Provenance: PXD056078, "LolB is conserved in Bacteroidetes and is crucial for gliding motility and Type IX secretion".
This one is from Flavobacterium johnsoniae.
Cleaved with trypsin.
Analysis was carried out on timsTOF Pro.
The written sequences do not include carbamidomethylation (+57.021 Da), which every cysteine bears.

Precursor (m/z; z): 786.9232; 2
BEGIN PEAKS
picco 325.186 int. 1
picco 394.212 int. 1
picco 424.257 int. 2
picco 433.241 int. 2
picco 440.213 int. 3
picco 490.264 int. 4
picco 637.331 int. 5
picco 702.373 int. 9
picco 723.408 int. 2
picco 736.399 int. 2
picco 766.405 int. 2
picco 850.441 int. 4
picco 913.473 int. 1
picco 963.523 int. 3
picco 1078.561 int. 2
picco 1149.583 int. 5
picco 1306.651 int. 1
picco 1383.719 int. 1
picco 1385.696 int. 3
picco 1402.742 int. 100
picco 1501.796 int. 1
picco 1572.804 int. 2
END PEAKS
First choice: AVPGVADLNVFGGQTK
How sure: very high
Next best: none found
Modified residues: none; Formula: C70H113N19O22; Intensity explained: 89%; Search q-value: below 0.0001; Observed mass: 1571.832 Da
Fragment assignments:
- 433.241: y4
- 490.264: y5 +G
- 637.331: y6 +F
- 736.399: y7 +V
- 850.441: y8 +N
- 963.523: y9 +L
- 1078.561: y10 +D
- 1149.583: y11 +A
- 1402.742: y14 +PGV
- 1501.796: y15 +V
- 325.186: b4
- 424.257: b5 +V
- 723.408: b8 +ADL
- 1385.696: y14-NH3
- 440.213: int. PGVAD